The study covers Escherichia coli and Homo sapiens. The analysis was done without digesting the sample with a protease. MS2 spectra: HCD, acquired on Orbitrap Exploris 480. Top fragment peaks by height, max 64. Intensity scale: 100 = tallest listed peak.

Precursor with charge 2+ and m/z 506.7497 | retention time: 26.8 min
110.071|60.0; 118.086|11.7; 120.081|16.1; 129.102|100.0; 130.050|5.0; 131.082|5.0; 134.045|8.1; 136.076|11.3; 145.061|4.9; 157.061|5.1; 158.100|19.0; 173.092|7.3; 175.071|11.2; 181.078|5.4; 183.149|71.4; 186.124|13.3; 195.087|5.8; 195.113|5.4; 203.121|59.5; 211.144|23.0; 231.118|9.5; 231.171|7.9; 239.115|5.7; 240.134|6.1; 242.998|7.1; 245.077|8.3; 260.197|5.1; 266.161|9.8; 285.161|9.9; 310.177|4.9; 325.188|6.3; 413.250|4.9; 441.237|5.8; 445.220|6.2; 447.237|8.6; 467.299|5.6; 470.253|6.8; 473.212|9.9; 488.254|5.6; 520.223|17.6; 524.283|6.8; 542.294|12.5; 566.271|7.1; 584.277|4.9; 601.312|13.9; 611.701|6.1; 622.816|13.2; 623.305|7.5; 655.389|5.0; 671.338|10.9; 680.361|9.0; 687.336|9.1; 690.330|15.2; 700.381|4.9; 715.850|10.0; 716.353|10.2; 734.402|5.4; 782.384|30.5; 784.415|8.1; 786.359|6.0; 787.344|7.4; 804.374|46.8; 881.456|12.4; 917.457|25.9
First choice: MVSTFHKY
Conf.: likely
Precursor neutral mass: 1011.485 Da
Peak annotations:
m/z 110.071: Imm-H
m/z 120.081: Imm-F
m/z 136.076: Imm-Y
m/z 203.121: a2
m/z 231.118: b2
m/z 310.177: y2
m/z 441.237: y7++
m/z 447.237: y3
m/z 566.271: b5
m/z 782.384: y6
m/z 881.456: y7